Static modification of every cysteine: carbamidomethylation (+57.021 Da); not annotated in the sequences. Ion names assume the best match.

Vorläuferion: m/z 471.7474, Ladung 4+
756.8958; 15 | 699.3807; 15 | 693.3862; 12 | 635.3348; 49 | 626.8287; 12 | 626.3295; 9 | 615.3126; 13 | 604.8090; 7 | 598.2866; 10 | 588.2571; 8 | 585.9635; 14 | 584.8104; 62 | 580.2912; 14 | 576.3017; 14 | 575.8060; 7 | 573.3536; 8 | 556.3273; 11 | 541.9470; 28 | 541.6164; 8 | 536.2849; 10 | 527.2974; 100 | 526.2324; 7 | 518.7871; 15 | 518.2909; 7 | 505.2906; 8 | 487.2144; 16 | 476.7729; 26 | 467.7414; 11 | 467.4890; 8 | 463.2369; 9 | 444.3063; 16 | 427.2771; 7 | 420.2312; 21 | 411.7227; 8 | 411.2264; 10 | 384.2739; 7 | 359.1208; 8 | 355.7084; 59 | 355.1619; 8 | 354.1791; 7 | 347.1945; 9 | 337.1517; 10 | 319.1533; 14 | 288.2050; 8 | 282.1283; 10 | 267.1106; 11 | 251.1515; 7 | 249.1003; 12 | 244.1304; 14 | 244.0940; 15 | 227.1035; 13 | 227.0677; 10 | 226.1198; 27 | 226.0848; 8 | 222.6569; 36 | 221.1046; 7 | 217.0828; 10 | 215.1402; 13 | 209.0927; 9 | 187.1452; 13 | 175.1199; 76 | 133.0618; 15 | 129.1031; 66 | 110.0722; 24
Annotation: 110.0722 Imm-H | 175.1199 y1 | 187.1452 internal-TL-CO | 215.1402 internal-TL | 217.0828 internal-TD | 222.6569 y3^2 | 226.1198 b2-H2O | 227.1035 b2-NH3 | 244.0940 internal-DQ | 244.1304 b2 | 249.1003 internal-EH-H2O | 267.1106 internal-EH | 347.1945 y5-NH3^2 | 354.1791 b3-H2O | 355.1619 b3-NH3 | 355.7084 y5^2 | 359.1208 internal-DQD | 411.2264 y6-H2O^2 | 420.2312 y6^2 | 427.2771 y3-NH3 | 444.3063 y3 | 467.4890 p-NH3^4 | 467.7414 p-NH3^4+i | 476.7729 y7^2 | 487.2144 b4 | 518.2909 y8-H2O^2 | 518.7871 y8-NH3^2 | 527.2974 y8^2 | 556.3273 y4-NH3 | 573.3536 y4 | 575.8060 y9-H2O^2 | 576.3017 y9-NH3^2 | 584.8104 y9^2 | 585.9635 y14^3 | 598.2866 b5-NH3 | 615.3126 b5 | 626.3295 y10-H2O^2 | 626.8287 y10-H2O^2+i | 635.3348 y10^2 | 693.3862 y5-NH3 | 699.3807 y11^2 | 756.8958 y12^2
ID: KDQDKTDTLEHELRR, very high, 99%
Modifications: none | Organism: Homo sapiens | Order not fixed by the main ion series: L13-R14

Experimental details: Sample species: Homo sapiens. The sample was digested using trypsin. Fragmentation = HCD.